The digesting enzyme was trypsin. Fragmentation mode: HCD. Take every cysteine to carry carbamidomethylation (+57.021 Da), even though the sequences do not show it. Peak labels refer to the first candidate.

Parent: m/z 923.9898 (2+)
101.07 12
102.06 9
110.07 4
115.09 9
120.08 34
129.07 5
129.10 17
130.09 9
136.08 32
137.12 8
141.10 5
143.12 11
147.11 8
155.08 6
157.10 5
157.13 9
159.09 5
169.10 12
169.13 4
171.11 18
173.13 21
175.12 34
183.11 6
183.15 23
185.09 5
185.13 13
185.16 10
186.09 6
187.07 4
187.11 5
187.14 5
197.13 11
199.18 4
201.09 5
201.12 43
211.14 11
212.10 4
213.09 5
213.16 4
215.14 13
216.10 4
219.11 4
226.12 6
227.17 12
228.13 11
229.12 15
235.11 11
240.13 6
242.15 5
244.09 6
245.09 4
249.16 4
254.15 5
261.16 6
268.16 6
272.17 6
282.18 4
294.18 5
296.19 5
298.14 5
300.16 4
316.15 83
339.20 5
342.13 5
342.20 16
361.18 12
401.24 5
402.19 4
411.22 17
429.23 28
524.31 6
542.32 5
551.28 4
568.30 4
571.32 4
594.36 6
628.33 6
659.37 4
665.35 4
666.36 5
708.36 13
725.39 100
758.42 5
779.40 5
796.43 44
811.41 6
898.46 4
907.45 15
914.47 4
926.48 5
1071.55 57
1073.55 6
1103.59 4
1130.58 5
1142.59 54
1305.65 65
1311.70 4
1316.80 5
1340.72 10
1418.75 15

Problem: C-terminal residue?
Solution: Arginine, i.e. R.

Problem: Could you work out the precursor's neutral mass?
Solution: Neutral mass = 2 × (m/z − 1.00728) = 1845.965 Da.

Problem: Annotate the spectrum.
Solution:
- y1+, 175.12
- y3+, 361.18
- y5+, 571.32
- y6+, 628.33
- y7+, 725.39
- y8+, 796.43
- y10+, 1071.55
- y11+, 1142.59
- y12+, 1305.65
- y13+, 1418.75
- b2+, 201.12
- b3+, 316.15
- b4+, 429.23
- b5+, 542.32
- y7-NH3+, 708.36
- y8-NH3+, 779.40
- y9-NH3+, 907.45
- b2-H2O+, 183.11
- b3-H2O+, 298.14
- b4-H2O+, 411.22
- b5-H2O+, 524.31
- a2+, 173.13
- a4+, 401.24
- internal-AP-CO, 141.10
- internal-LG-CO, 143.12
- internal-PG, 155.08
- internal-AP, 169.10
- internal-LG, 171.11
- internal-PL-CO, 183.15
- internal-GE, 187.07
- internal-LL-CO, 199.18
- internal-PL, 211.14
- internal-AF, 219.11
- internal-APG, 226.12
- internal-LL, 227.17
- internal-LD, 229.12
- internal-YA, 235.11
- internal-GPL, 268.16
- internal-LGE, 300.16
- internal-LDL, 342.20
- internal-PGPLGE, 551.28
- imm. Q, 101.07
- imm. E, 102.06
- imm. F, 120.08
- imm. Y, 136.08

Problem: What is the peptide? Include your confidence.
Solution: SLDLLYAFQAPGPLGER (99%)

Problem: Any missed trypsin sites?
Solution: It has none.

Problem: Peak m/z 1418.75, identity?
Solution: The peak at m/z 1418.75 comes from y13+, that is, the last 13 residues (LYAFQAPGPLGER), charge 1+.

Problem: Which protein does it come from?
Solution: RING finger protein 39 (RNF39, Q9H2S5), residues 383 to 399.

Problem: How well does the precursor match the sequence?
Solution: We calculate m/z 923.9885, so the error is +1.4 ppm.